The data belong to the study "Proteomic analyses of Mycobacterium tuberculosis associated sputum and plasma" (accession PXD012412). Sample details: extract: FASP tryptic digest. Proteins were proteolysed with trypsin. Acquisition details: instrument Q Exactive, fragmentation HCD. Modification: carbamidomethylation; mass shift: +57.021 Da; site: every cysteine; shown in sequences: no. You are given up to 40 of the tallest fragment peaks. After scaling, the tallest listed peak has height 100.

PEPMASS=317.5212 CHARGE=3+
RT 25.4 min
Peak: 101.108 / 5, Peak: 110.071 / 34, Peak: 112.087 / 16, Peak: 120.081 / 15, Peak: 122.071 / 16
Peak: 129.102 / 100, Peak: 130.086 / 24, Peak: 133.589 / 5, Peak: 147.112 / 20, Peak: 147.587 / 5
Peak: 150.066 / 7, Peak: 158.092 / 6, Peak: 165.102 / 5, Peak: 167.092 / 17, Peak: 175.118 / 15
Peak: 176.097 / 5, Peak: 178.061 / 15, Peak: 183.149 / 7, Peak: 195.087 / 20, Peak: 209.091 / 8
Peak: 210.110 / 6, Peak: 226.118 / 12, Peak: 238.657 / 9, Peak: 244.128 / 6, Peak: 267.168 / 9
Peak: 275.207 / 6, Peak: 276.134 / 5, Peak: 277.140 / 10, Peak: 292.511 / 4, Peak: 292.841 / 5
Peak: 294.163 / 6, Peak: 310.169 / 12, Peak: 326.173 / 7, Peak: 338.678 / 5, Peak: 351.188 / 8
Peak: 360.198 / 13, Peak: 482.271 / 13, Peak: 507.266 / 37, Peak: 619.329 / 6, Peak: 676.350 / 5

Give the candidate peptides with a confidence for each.
GHRPLDKK - almost certain

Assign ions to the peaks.
  147.112 y1
  275.207 y2
  195.087 b2
  351.188 b3
  176.097 b3(2+)
  676.350 b6
  338.678 b6(2+)
  129.102 y1-H2O
  130.086 y1-NH3
  167.092 a2
  326.173 internal PLD
  482.271 internal RPLD
  101.108 imm(K)
  110.071 imm(H)
  112.087 imm(R-NH3)

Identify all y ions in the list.
y1 and y2.

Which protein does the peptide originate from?
Fibrinogen beta chain (FGB, P02675, Homo sapiens), residues 45 to 52.

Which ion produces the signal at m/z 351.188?
m/z 351.188 corresponds to b3, i.e. the first 3 residues (GHR), charge 1+.